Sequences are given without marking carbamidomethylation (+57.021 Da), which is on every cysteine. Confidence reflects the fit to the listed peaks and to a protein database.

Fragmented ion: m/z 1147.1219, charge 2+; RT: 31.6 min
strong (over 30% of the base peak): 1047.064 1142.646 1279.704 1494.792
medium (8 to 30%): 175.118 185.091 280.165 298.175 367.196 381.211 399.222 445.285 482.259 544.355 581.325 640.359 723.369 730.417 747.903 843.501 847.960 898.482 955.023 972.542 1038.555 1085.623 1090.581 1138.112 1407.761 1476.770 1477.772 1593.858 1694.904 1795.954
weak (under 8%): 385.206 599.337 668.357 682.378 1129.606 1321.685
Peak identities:
175.118: y1
445.285: y4
544.355: y5
730.417: y7
843.501: y8
972.542: y9
1085.623: y10
1142.646: y11
1279.704: y12
640.359: y12^2
1407.761: y13
1494.792: y14
747.903: y14^2
1593.858: y15
1694.904: y16
847.960: y16^2
1795.954: y17
898.482: y17^2
955.023: y18^2
1047.064: y20^2
1090.581: y21^2
298.175: b3
385.206: b4
599.337: b6
1476.770: y14-H2O
1477.772: y14-NH3
1038.555: y20-NH3^2
280.165: b3-H2O
367.196: b4-H2O
581.325: b6-H2O
682.378: b7-H2O
1138.112: prec-H2O^2
185.091: internal SP
399.222: internal PSLT
Likeliest peptide: LSPSLTTVSQHGIEIGEVAAKR (prob. 0.99)
Modified residues: none
Calculated mass: 2292.2438 Da
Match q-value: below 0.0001
Source protein: Transcriptional regulator, LacI family (Fjoh_1615, A5FJH4)
Protein's organism: Flavobacterium johnsoniae
Observed mass: 2292.229 Da
Order not shown by the fragments: G16-E17, A19-K21

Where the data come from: Taxonomy: Flavobacterium johnsoniae UW101. The sample: strain: UW101; material: soluble fraction; extract: SDS-PAGE gel bands, trypsin digest. Cleaved with trypsin. Measured on Orbitrap Fusion Lumos.